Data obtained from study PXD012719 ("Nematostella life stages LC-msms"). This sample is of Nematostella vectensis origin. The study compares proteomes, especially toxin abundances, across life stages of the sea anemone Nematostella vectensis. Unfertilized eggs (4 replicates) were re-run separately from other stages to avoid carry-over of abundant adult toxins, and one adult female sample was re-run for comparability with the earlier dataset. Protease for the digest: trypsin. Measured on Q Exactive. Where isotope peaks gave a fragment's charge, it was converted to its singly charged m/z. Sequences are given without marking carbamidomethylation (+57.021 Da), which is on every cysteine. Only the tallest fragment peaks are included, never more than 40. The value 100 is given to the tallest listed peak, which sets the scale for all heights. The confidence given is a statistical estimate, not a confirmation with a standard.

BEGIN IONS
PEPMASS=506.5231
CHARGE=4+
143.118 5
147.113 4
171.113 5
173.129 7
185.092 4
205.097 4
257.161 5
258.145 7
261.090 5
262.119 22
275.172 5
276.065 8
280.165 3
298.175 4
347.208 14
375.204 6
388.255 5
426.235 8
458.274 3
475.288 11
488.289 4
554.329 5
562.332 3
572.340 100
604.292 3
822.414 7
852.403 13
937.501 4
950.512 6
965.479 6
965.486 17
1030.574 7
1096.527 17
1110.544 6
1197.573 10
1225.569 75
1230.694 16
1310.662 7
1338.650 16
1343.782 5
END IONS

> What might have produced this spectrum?
DCKPTHLLMEIIPSLQK
ID confidence: 99%
Lower-ranked matches: none close

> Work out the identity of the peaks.
147.113: y1
185.092: internal PS
257.161: y2-H2O
258.145: y2-NH3
261.090: internal ME
275.172: y2
276.065: b2
280.165: internal IPS-H2O
298.175: internal IPS
388.255: y3
426.235: internal PSLQ
475.288: y4
554.329: y5-H2O
562.332: internal PTHLL
572.340: y5
852.403: b7
965.486: b8
1096.527: b9
1197.573: a10
1225.569: b10
1310.662: a11
1338.650: b11

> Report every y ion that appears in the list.
y1, y2, y3, y4 and y5.

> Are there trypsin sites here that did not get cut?
Zero missed sites.

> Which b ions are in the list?
b2, b7, b8, b9, b10 and b11.